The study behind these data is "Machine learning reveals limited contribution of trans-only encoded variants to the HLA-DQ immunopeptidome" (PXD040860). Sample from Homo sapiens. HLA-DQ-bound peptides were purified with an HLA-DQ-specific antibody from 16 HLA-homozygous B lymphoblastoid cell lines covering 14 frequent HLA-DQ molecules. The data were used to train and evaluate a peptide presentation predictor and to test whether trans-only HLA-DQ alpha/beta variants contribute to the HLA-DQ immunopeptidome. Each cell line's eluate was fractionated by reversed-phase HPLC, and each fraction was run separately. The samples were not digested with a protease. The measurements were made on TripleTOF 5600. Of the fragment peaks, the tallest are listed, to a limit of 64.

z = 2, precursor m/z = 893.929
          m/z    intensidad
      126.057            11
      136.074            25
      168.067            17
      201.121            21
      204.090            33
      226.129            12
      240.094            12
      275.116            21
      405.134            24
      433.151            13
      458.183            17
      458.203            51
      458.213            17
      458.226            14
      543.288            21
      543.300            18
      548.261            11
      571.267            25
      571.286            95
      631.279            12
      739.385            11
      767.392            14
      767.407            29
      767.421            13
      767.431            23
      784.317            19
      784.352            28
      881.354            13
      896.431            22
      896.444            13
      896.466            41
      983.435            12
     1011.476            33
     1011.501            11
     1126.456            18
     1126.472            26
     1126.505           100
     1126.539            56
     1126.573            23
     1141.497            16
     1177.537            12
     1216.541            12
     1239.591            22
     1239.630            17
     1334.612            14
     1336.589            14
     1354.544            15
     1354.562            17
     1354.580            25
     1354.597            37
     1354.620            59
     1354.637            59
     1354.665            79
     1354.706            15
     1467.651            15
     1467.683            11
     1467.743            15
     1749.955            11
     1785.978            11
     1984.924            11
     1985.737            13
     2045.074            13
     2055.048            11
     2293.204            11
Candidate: RDGELPVEDDIDLSDV - 99%
Mods: none
Matched intensity: 30%
Bonds covered: 9 of 15
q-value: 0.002
Protein: Protein disulfide-isomerase A6 (PDIA6, Q15084)
Taxon: Homo sapiens
Precursor neutral mass: 1785.843 Da
Fragment ions:
b4	458.203
a5	543.288
y5	548.261
b5	571.286
b7	767.407
b8	896.444
b9	1011.476
b10	1126.505
b11	1239.591
b12-H2O	1336.589
b12	1354.620
b13	1467.683